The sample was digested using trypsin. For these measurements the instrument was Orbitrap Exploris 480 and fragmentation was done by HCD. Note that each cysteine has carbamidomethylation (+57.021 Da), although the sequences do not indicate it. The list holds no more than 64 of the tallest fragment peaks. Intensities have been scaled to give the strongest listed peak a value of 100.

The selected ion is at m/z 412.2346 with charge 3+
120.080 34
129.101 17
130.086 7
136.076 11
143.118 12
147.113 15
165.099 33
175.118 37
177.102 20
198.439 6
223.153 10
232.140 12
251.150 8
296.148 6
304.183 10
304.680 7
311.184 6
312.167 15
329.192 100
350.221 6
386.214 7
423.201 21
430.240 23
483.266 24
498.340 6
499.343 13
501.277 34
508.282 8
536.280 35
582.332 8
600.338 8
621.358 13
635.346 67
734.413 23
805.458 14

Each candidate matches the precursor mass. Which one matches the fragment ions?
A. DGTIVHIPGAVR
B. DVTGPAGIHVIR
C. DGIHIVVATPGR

Answer: C

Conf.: 0.99
Annotated peaks: 175.118 y1, 232.140 y2, 329.192 y3, 165.099 y3++, 430.240 y4, 501.277 y5, 600.338 y6, 423.201 b4, 536.280 b5, 635.346 b6, 734.413 b7, 805.458 b8, 311.184 y3-H2O, 312.167 y3-NH3, 483.266 y5-H2O, 582.332 y6-H2O, 508.282 a5, 223.153 int(IH-CO), 251.150 int(IH)